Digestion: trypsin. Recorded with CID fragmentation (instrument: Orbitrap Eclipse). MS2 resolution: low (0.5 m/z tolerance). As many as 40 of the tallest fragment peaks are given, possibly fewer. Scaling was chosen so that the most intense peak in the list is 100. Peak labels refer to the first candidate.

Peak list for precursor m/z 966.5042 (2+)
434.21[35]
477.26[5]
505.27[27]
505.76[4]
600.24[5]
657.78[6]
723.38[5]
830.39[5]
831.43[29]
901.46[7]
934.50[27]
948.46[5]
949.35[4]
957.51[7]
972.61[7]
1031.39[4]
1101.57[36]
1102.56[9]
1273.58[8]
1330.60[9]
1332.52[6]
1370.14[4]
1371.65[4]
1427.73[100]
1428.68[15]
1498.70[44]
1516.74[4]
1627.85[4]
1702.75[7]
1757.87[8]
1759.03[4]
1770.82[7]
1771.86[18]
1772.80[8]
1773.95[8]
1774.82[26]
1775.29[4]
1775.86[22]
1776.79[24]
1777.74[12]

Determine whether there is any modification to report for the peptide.
Yep: a TMTpro tag on the N-terminus.

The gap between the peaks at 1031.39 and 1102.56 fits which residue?
The separation is 71.17, consistent with alanine (A) at residue mass 71.04.

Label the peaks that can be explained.
b1 434.21, a2 477.26, b2 505.27, y8 830.39, b6 831.43, y9 901.46, precursor-H2O^2 957.51, y10 972.61, b8 1031.39, y11 1101.57, b9 1102.56, y13 1273.58, y14 1330.60, b11 1332.52, y15 1427.73, y15 M+1 1428.68, y16 1498.70, b13 1516.74, b16 1757.87, b16 M+1 1759.03

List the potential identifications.
(+304.21)-EAPGGDEAATELAAAVR (99%)

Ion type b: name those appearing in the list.
b1, b2, b6, b8, b9, b11, b13 and b16.

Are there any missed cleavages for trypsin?
None present.

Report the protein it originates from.
Putative conserved membrane protein (KY5_1308c, A0A291Q4A2), residues 109 to 125.